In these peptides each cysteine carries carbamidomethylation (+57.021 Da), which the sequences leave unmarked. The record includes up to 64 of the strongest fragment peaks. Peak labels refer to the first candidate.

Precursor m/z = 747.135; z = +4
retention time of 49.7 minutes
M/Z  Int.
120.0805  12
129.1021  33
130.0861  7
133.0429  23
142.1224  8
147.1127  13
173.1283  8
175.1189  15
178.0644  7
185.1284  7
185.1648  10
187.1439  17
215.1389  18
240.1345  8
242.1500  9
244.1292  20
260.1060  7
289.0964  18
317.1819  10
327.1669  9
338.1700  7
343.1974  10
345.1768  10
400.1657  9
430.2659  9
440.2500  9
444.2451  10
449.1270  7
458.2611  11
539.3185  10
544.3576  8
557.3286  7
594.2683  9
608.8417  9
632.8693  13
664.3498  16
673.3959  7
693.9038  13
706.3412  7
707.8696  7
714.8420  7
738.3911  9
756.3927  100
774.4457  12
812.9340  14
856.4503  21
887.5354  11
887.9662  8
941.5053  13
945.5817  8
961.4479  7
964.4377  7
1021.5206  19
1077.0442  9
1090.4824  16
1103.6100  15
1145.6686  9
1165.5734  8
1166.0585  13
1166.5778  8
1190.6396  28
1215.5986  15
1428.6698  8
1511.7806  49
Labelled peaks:
175.1189  y1
544.3576  y4
673.3959  y5
774.4457  y6
887.5354  y7
1103.6100  y9
1190.6396  y10
664.3498  y11(2+)
707.8696  y12(2+)
1511.7806  y13
756.3927  y13(2+)
812.9340  y14(2+)
856.4503  y15(2+)
941.5053  y17(2+)
1021.5206  y18(2+)
1165.5734  y20(2+)
215.1389  b2
458.2611  b5
557.3286  b6
1077.0442  y19-17(2+)
440.2500  b5-18
539.3185  b6-18
187.1439  a2
430.2659  a5
244.1292  internal SGV
260.1060  internal VC
289.0964  internal CQ
343.1974  internal SGVV
345.1768  internal TSGV
449.1270  internal CQC
133.0429  C(cam) immonium
Peptide candidates:
  ITSGVVVCQCGLSIPSHSSELTEQKLR (99%)
Mods: only the fixed ones
Formula: C125H213N37O43S2
Bonds covered: 18 of 26
Source protein: RPA-interacting protein (RPAIN, Q86UA6)
Residues: 147-173
Species: Homo sapiens
Observed mass: 2984.511 Da
Order not shown by the fragments: I1-T2, S3-V5, C8-Q9, G11-L12, S19-E20, Q24-L26

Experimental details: Species sampled: Homo sapiens. Sample details: clinical group: histologically normal; time: fetal; material: ovary; extract: basic reversed-phase peptide fractionation; method: basic reversed-phase fractionation, LTQ Orbitrap Elite; fraction: 19. Cleaved with trypsin. Frag. method: HCD.